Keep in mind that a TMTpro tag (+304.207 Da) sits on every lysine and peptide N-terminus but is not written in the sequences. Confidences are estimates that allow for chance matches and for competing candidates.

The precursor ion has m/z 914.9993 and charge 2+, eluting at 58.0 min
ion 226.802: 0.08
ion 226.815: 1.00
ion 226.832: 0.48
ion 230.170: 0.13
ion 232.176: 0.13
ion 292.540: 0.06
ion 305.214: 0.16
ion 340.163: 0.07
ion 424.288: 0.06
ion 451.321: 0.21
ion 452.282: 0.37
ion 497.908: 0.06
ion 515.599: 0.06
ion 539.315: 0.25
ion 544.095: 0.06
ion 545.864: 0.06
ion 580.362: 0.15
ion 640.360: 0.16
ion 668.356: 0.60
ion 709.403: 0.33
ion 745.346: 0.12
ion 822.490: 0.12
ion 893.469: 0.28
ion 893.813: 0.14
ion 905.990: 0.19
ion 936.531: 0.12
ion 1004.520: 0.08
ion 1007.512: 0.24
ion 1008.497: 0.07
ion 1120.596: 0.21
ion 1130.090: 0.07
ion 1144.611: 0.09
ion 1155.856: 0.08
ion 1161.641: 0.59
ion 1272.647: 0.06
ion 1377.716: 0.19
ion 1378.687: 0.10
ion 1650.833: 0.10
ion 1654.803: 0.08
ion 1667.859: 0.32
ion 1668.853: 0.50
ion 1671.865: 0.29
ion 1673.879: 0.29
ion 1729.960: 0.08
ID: FSEPQNIEEK
Assignment confidence: 0.99
Modifications: only the fixed ones; Cleavages seen: 8 of 9; Organism: Bdellovibrio bacteriovorus; Neutral mass: 1827.984 Da
Marked peaks: 668.356 b3; 1161.641 y7; 452.282 b1; 709.403 y3; 893.469 b5; 539.315 b2; 1007.512 b6; 451.321 y1; 1120.596 b7; 905.990 parent-H2O^2; 1377.716 y9; 305.214 intact tag; 640.360 a3; 580.362 y2; 936.531 y5; 822.490 y4; 1378.687 b9; 1144.611 y7-NH3; 340.163 int(PQN); 424.288 a1

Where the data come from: The sample was prepared from Bdellovibrio bacteriovorus HD100. Experimental condition: strain: HD100 and K-12 MG1655; material: cell pellet; genotype: wild type; medium: Ca/HEPES buffer. Protease: trypsin. What were the spectra measured on? Orbitrap Fusion Lumos.